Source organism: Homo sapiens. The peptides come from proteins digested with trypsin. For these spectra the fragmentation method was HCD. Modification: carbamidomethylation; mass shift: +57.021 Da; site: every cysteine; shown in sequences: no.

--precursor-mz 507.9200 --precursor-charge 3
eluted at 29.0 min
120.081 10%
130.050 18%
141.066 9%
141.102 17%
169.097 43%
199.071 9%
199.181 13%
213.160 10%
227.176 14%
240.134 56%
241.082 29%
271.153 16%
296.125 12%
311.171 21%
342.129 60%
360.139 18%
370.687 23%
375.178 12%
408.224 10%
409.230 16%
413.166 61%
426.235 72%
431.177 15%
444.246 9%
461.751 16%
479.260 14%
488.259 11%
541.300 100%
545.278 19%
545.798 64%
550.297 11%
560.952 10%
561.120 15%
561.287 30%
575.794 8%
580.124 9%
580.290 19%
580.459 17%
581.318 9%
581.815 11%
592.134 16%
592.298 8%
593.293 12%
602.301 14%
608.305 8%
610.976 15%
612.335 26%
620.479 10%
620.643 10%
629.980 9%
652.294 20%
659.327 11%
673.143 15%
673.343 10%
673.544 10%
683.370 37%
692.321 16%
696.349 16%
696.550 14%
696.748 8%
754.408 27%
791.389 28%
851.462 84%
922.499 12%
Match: [Carbamyl]-SETAPAAPAAAPPAEK - 0.90
Mods: carbamylation on the N-terminus
Chemical formula: C65H104N18O24
Error: -5.9 ppm
Intensity explained: 43%
Bonds covered: 9 of 15
From protein: Histone H1.2 (H1-2, P16403)
Protein's organism: Homo sapiens
Neutral mass: 1520.738 Da
Residues whose order the peaks leave open: S1-T3, P5-A6, P13-K16
Ions assigned: 240.134: int. APA, 271.153: y5 2+, 311.171: int. APAA, 408.224: int. PAAPA, 426.235: y9 2+, 444.246: y4, 461.751: y10 2+, 479.260: int. PAAPAA, 541.300: y5, 545.798: y12 2+, 581.318: y13 2+, 581.815: y13 2+ isotope, 612.335: y6, 683.370: y7, 754.408: y8, 851.462: y9, 922.499: y10